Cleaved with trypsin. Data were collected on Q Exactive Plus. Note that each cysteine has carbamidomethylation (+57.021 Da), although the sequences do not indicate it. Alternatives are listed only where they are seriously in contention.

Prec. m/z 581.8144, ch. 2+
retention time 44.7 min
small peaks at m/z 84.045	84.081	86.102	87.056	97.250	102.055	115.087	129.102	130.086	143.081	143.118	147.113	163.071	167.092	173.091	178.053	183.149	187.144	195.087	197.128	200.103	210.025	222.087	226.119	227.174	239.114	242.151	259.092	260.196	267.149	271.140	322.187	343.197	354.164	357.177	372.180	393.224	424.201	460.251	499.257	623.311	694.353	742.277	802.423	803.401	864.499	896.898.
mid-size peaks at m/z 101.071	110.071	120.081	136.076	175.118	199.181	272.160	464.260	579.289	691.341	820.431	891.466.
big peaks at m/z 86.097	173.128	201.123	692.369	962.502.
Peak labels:
86.10,Imm-L/I
173.13,a2
962.50,y9
201.12,b2
692.37,y6
891.47,y8
579.29,y5
820.43,y7
120.08,Imm-F
272.16,b3
464.26,y4
101.07,Imm-Q
175.12,y1
271.14,AAQ internal
143.08,AA internal
84.05,Imm-Q-NH3
802.42,y7-H2O
803.40,y7-NH3
115.09,AA-CO internal
393.22,y3
200.10,AQ internal
343.20,b4
322.19,y2
357.18,QLD internal
242.15,QL internal
Candidate: SLAAQLDAAFR, 0.99
Modifications: none; Formula: C51H83N15O16; Calculated monoisotopic mass: 1161.6142 Da; Precursor mass error: +0.0 ppm; Explained intensity: 73%; Stretches of unproven order: S1-L2